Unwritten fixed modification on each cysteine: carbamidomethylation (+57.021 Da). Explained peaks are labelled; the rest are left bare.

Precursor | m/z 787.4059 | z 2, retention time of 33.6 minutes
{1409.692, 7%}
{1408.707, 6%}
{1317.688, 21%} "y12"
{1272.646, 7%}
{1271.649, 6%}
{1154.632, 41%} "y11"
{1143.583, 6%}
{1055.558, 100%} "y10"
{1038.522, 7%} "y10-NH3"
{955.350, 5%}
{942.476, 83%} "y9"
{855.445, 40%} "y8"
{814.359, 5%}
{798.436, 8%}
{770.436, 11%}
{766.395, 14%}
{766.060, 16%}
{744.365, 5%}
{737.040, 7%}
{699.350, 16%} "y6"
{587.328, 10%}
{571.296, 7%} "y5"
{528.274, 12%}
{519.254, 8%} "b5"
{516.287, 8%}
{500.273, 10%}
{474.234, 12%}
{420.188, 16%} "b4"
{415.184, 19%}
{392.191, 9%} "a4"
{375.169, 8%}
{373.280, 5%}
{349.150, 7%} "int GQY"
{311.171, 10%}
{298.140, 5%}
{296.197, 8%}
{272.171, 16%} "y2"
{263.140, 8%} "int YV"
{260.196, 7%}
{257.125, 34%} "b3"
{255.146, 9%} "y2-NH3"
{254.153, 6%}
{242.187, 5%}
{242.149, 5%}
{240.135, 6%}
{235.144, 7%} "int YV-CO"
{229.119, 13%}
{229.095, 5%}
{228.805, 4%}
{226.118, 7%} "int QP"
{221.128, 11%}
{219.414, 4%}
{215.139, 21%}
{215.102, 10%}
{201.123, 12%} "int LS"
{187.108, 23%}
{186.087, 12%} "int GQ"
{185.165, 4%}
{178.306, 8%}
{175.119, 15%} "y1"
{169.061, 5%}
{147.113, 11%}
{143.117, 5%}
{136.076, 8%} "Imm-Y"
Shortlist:
- AGQYVLSGVQNGQPR [secure, 99%]
Theoretical neutral mass: 1572.8009 Da
Precursor mass error: -2.3 ppm
Cleavages seen: 9 of 14
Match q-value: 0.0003
Observed mass: 1572.797 Da
Residues the ladder does not order: A1-Q3, G8-V9, N11-Q13

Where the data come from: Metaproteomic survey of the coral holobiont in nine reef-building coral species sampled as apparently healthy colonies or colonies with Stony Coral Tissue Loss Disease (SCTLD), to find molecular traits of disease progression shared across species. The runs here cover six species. Recorded for this sample: organism: Dichocoenia stokesii; material: coral nubbin (tissue with skeleton). The protease used was trypsin. Acquisition was done on Orbitrap Fusion Lumos.